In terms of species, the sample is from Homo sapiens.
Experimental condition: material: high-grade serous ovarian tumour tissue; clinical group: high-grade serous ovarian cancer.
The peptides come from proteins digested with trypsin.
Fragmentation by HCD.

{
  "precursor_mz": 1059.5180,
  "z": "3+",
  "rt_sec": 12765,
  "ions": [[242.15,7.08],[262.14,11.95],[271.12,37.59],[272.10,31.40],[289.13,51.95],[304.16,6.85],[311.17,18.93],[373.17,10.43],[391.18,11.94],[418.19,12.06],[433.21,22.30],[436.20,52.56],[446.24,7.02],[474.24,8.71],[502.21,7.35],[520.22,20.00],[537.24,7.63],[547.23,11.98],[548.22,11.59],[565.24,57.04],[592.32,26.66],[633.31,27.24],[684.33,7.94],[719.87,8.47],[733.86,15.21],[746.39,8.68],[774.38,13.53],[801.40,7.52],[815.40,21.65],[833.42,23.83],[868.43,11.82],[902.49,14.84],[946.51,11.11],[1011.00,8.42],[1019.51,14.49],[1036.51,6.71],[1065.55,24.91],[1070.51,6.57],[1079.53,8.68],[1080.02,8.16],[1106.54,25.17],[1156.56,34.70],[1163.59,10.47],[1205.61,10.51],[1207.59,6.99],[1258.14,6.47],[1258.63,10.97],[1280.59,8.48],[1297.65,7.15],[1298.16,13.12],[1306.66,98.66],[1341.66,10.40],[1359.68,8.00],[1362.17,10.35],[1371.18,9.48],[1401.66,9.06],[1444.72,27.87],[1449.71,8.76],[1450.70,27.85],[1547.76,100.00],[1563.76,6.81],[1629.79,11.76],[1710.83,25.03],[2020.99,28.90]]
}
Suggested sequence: C[+57.0215]KFEPPLFHPNVYPSGTVC[+57.0215]LSILEEDK
Confidence in the match: 0.99
Lower-ranked matches: none close
Modified residues: carbamidomethylation on C1 and carbamidomethylation on C19
Explained intensity: 82%
Bonds covered: 19 of 26
Protein: SUMO-conjugating enzyme UBC9 (UBE2I, P63279)
Location: 75-101
Order taken from the database: C1-K2, P5-F8, P10-N11, S15-G16, D26-K27
Peak assignments: y(2)+ at 262.14 | y(3)+ at 391.18 | y(4)+ at 520.22 | y(5)+ at 633.31 | y(6)+ at 746.39 | y(7)+ at 833.42 | y(8)+ at 946.51 | y(9)+ at 1106.54 | y(10)+ at 1205.61 | y(11)+ at 1306.66 | y(13)+ at 1450.70 | y(14)+ at 1547.76 | y(14)++ at 774.38 | y(15)+ at 1710.83 | y(18)+ at 2020.99 | y(18)++ at 1011.00 | y(19)++ at 1079.53 | y(24)++ at 1371.18 | y(25)++ at 1444.72 | b(2)+ at 289.13 | b(3)+ at 436.20 | b(4)+ at 565.24 | b(8)+ at 1019.51 | b(9)+ at 1156.56 | b(11)++ at 684.33 | b(12)++ at 733.86 | b(13)+ at 1629.79 | b(13)++ at 815.40 | y(3)-H2O+ at 373.17 | y(4)-H2O+ at 502.21 | y(19)-H2O++ at 1070.51 | y(23)-H2O++ at 1297.65 | y(24)-H2O++ at 1362.17 | b(2)-H2O+ at 271.12 | b(2)-NH3+ at 272.10 | b(3)-H2O+ at 418.19 | b(4)-H2O+ at 547.23 | b(4)-NH3+ at 548.22 | b(12)-NH3+ at 1449.71 | internal-PNV at 311.17 | internal-PNVY at 474.24 | internal-PPLFH at 592.32 | y(23)-H2O++ isotope at 1298.16